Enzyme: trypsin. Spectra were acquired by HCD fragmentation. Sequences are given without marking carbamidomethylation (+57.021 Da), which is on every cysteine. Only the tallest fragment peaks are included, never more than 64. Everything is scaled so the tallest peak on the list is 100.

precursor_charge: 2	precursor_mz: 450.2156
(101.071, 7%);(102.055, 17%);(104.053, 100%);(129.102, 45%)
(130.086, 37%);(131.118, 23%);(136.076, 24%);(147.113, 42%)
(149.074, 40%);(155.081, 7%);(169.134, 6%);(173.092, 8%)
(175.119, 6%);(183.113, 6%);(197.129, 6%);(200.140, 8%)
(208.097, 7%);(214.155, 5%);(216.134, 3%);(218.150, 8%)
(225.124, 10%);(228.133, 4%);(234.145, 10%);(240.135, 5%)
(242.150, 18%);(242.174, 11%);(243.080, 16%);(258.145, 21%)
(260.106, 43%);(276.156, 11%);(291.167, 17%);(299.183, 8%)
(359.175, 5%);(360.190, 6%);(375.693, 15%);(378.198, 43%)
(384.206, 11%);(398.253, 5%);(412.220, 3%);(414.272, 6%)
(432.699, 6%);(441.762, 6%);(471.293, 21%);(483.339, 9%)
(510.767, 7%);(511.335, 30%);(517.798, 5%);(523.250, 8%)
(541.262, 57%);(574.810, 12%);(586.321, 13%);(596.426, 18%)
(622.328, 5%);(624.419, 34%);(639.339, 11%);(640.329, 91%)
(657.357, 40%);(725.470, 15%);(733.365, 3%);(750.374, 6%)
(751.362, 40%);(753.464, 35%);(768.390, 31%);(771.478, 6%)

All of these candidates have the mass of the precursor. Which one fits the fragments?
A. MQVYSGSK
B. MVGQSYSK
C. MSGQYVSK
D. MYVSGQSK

MQVYSGSK, option A. For the b and y ions, the match counts are 9 for A, 3 for B, 3 for C and 3 for D.

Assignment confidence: 99%
Annotation:
| m/z | ion |
|---|---|
| 101.071 | Q immonium |
| 104.053 | M immonium |
| 129.102 | y1-18 |
| 130.086 | y1-17 |
| 136.076 | Y immonium |
| 147.113 | y1 |
| 200.140 | QV-28 internal |
| 216.134 | y2-18 |
| 228.133 | QV internal |
| 234.145 | y2 |
| 243.080 | b2-17 |
| 260.106 | b2 |
| 291.167 | y3 |
| 359.175 | b3 |
| 360.190 | y4-18 |
| 375.693 | y7-18(2+) |
| 378.198 | y4 |
| 523.250 | y5-18 |
| 541.262 | y5 |
| 640.329 | y6 |
| 750.374 | y7-18 |
| 751.362 | y7-17 |
| 768.390 | y7 |